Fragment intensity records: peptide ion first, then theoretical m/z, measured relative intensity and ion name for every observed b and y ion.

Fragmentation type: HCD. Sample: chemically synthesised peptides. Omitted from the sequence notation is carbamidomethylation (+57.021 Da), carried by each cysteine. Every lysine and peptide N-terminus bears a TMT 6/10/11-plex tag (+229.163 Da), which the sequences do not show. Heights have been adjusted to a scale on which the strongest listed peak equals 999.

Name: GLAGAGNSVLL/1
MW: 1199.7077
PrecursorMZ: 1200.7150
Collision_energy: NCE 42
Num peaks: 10
245.186 10 y(2)
287.192 999 b(1)
400.276 939 b(2)
471.313 699 b(3)
528.334 749 b(4)
599.371 320 b(5)
656.393 260 b(6)
770.436 480 b(7)
857.468 200 b(8)
956.536 20 b(9)

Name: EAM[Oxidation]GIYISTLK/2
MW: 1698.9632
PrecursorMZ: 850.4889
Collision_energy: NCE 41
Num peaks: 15
359.213 889 b(1)
376.276 999 y(1)
430.250 619 b(2)
489.360 400 y(2)
577.285 100 b(3)
590.407 370 y(3)
634.307 150 b(4)
677.440 699 y(4)
747.391 150 b(5)
790.524 300 y(5)
910.454 110 b(6)
953.587 390 y(6)
1023.538 30 b(7)
1066.671 50 y(7)
1123.692 170 y(8)

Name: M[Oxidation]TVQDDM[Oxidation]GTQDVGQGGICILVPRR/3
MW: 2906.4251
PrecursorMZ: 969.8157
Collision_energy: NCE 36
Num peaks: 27
175.119 378 y(1)
377.206 81 b(1)
428.273 243 y(3)
457.274 54 y(7)^2
478.253 54 b(2)
527.341 54 y(4)
542.326 27 y(9)^2
570.837 81 y(10)^2
577.322 108 b(3)
634.866 27 y(11)^2
640.425 54 y(5)
663.377 135 y(12)^2
705.380 81 b(4)
712.911 999 y(13)^2
753.509 27 y(6)
770.425 54 y(14)^2
820.407 81 b(5)
834.454 81 y(15)^2
884.978 27 y(16)^2
913.489 216 y(17)^2
935.434 162 b(6)
987.006 108 y(18)^2
1044.520 54 y(19)^2
1215.597 54 y(22)^2
1268.726 54 y(11)
1325.747 81 y(12)
1424.815 54 y(13)

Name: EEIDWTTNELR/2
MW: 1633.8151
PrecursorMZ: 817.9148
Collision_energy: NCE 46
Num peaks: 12
175.119 739 y(1)
288.203 440 y(2)
359.213 460 b(1)
417.246 30 y(3)
488.255 679 b(2)
531.289 40 y(4)
601.339 180 b(3)
632.336 50 y(5)
716.366 999 b(4)
733.384 30 y(6)
902.446 90 b(5)
919.463 160 y(7)

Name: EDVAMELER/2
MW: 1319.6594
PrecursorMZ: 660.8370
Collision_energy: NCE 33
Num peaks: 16
175.119 879 y(1)
304.162 70 y(2)
359.213 230 b(1)
417.246 370 y(3)
474.240 759 b(2)
546.288 30 y(4)
573.308 220 b(3)
644.345 599 b(4)
677.329 90 y(5)
748.366 220 y(6)
775.386 450 b(5)
847.434 669 y(7)
904.428 999 b(6)
962.461 280 y(8)
1017.512 290 b(7)
1146.555 390 b(8)

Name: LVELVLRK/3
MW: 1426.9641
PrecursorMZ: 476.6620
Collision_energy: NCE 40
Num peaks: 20
266.692 10 y(2)^2
323.234 30 y(3)^2
343.254 310 b(1)
372.768 20 y(4)^2
376.276 450 y(1)
429.310 260 y(5)^2
442.323 310 b(2)
493.832 50 y(6)^2
526.855 50 b(7)^2
532.377 20 y(2)
543.366 300 y(7)^2
571.365 999 b(3)
645.461 30 y(3)
684.449 629 b(4)
744.529 30 y(4)
783.518 240 b(5)
857.613 40 y(5)
896.602 70 b(6)
986.656 80 y(6)
1085.724 60 y(7)

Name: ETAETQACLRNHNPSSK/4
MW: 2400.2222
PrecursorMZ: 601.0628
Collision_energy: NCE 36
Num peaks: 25
324.200 340 y(4)^2
359.213 40 b(1)
376.276 380 y(1)
460.260 110 b(2)
463.308 350 y(2)
531.298 250 b(3)
547.605 120 b(12)^3
550.340 380 y(3)
581.304 30 y(13)^3
584.823 40 y(8)^2
585.620 350 b(13)^3
641.365 40 y(9)^2
647.393 999 y(4)
660.340 420 b(4)
675.992 30 b(16)^3
695.353 70 b(10)^2
721.380 120 y(10)^2
752.375 440 b(11)^2
756.899 280 y(11)^2
761.388 190 b(5)
820.904 470 b(12)^2
877.926 400 b(13)^2
889.446 60 b(6)
960.484 50 b(7)
1013.484 60 b(16)^2

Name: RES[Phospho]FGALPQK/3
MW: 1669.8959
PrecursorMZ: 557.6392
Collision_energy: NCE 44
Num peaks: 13
193.639 190 b(1)^2
258.161 200 b(2)^2
301.197 220 y(3)^2
341.660 110 b(3)^2
376.276 999 y(1)
386.271 120 b(1)
443.705 360 b(5)^2
479.223 100 b(6)^2
504.334 589 y(2)
515.314 90 b(2)
535.765 20 b(7)^2
601.387 969 y(3)
714.471 40 y(4)

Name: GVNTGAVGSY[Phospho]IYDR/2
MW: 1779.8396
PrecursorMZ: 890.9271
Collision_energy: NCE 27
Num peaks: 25
175.119 999 y(1)
287.192 120 b(1)
290.146 110 y(2)
386.260 280 b(2)
453.209 90 y(3)
500.303 190 b(3)
566.293 40 y(4)
601.351 130 b(4)
658.372 120 b(5)
729.409 250 b(6)
809.323 40 y(5)
828.478 410 b(7)
885.499 80 b(8)
896.355 50 y(6)
953.376 270 y(7)
972.531 60 b(9)
1052.445 80 y(8)
1123.482 50 y(9)
1180.503 100 y(10)
1215.561 40 b(10)
1281.551 80 y(11)
1328.645 80 b(11)
1395.594 100 y(12)
1491.708 40 b(12)
1606.735 230 b(13)

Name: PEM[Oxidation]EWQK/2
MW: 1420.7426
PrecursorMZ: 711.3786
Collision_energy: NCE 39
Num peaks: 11
327.223 40 b(1)
376.276 999 y(1)
456.266 979 b(2)
504.334 639 y(2)
603.301 60 b(3)
690.414 719 y(3)
732.344 120 b(4)
819.456 270 y(4)
918.423 40 b(5)
966.492 30 y(5)
1046.481 50 b(6)

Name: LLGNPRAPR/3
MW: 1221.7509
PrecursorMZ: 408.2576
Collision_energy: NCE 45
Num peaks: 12
136.589 10 y(2)^2
175.119 799 y(1)
272.172 330 y(2)
298.685 110 y(5)^2
343.209 370 y(3)
343.254 999 b(1)
384.217 30 y(7)^2
456.338 350 b(2)
513.360 340 b(3)
596.363 30 y(5)
627.403 140 b(4)
767.427 40 y(7)

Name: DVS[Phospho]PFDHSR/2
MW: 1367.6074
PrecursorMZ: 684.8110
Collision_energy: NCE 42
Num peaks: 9
175.119 360 y(1)
262.151 100 y(2)
345.197 599 b(1)
399.210 999 y(3)
444.266 130 b(2)
514.237 40 y(4)
661.305 10 y(5)
758.358 210 y(6)
855.385 20 b(5)